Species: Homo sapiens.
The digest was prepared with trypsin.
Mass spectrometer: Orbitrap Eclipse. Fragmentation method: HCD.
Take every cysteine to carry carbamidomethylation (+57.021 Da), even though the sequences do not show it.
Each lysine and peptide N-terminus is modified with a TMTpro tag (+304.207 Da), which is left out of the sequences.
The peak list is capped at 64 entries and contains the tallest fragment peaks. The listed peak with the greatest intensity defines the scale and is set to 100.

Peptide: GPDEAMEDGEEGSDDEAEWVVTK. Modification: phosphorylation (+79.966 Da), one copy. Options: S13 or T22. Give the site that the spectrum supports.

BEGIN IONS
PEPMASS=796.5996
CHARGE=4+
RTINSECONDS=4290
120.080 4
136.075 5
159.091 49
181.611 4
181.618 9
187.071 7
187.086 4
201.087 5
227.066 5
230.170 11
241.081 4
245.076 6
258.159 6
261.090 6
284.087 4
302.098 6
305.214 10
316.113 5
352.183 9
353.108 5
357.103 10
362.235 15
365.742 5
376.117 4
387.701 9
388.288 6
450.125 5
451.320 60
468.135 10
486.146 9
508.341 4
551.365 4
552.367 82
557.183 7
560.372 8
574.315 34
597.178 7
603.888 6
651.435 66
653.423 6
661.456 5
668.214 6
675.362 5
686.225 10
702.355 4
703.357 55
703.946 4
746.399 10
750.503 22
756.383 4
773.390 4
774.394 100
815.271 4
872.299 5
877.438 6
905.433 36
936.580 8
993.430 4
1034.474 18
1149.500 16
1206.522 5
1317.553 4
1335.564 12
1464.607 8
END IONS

For y2 at 552.367, y3 at 651.435 and y4 at 750.503, S13 gives a match and placement on T22 gives none. With the modification at S13, the peptide reads GPDEAMEDGEEGS[+79.9663]DDEAEWVVTK.

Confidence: high, 99%
Ion assignments: 159.091 is immonium W | 187.071 is internal GE | 201.087 is internal EA | 227.066 is internal DE-H2O | 245.076 is internal DE | 261.090 is internal ME | 284.087 is internal EDG-H2O | 302.098 is internal EDG | 305.214 is tag ion | 316.113 is internal DEA | 362.235 is b1 | 376.117 is internal MED | 451.320 is y1 | 552.367 is y2 | 574.315 is b3 | 651.435 is y3 | 675.362 is a4 | 703.357 is b4 | 746.399 is a5 | 750.503 is y4 | 756.383 is b5-H2O | 774.394 is b5 | 877.438 is a6 | 905.433 is b6 | 936.580 is y5 | 1034.474 is b7 | 1149.500 is b8 | 1206.522 is b9 | 1317.553 is b10-H2O | 1335.564 is b10 | 1464.607 is b11